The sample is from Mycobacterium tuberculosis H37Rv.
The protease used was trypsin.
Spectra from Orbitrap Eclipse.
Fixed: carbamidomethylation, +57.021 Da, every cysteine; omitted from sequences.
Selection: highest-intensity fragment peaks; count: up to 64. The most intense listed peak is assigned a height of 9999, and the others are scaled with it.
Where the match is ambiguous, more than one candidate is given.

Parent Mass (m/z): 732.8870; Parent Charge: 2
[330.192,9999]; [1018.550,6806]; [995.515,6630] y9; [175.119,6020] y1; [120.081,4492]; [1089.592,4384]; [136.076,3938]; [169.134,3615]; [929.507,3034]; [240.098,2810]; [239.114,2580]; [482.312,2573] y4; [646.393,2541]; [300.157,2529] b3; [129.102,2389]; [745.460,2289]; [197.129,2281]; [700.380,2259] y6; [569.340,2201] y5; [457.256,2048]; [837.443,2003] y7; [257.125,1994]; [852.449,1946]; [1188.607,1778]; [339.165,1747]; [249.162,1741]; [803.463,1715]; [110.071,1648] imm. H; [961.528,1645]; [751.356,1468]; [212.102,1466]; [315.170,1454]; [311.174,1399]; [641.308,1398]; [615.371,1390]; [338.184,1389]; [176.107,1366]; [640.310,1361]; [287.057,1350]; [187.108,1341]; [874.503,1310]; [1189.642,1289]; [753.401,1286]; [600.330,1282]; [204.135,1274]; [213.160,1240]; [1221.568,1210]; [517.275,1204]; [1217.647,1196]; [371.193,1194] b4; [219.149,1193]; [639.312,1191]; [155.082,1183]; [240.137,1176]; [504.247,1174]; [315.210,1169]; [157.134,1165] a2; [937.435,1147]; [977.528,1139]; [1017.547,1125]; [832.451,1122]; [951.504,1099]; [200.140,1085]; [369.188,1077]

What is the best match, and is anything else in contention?
LADAVSAHMSPPLR (0.99)

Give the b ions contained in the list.
b3 and b4.